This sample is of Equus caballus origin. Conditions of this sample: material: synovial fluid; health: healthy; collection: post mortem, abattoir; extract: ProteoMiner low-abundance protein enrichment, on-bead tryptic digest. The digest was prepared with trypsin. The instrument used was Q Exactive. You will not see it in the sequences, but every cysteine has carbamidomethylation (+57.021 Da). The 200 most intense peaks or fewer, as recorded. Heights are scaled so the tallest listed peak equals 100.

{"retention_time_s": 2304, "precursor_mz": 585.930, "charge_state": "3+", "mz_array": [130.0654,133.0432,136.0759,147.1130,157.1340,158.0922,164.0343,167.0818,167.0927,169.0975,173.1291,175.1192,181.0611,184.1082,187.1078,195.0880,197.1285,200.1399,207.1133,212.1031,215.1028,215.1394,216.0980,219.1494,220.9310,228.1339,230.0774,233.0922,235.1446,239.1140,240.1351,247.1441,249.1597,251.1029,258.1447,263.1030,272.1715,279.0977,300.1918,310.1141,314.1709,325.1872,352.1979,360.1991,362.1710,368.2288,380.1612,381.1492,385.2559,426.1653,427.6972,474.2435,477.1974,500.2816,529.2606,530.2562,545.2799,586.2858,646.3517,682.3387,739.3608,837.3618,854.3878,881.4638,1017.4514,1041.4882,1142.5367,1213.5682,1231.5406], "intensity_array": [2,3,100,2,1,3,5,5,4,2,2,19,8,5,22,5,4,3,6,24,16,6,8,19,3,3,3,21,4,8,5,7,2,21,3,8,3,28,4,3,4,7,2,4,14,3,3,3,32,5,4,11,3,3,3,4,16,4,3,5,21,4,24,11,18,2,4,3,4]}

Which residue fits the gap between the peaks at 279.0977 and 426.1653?
The residue mass of phenylalanine (F) is 147.0684, which matches the gap of 147.0676.

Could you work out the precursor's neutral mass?
1754.768 Da = 3 × (m/z − 1.00728).

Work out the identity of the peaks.
175.1192 [y1], 360.1991 [y3], 474.2435 [y4], 545.2799 [y5], 682.3387 [y6], 739.3608 [y7], 854.3878 [y8], 427.6972 [y8++], 1017.4514 [y9], 1231.5406 [y11], 279.0977 [b2], 426.1653 [b3], 158.0922 [y1-NH3], 837.3618 [y8-NH3], 251.1029 [a2], 167.0927 [GH-CO internal], 187.1078 [VD-CO internal], 195.0880 [GH internal], 215.1028 [VD internal], 219.1494 [FV-CO internal], 247.1441 [FV internal], 263.1030 [DF internal], 310.1141 [N[Deamidated]GH internal], 314.1709 [VDV internal], 362.1710 [DFV internal], 381.1492 [N[Deamidated]GHA internal], 477.1974 [DFVD internal], 136.0759 [imm(Y)]

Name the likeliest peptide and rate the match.
YDFVDVYN[Deamidated]GHANGQR
Certainty: almost certain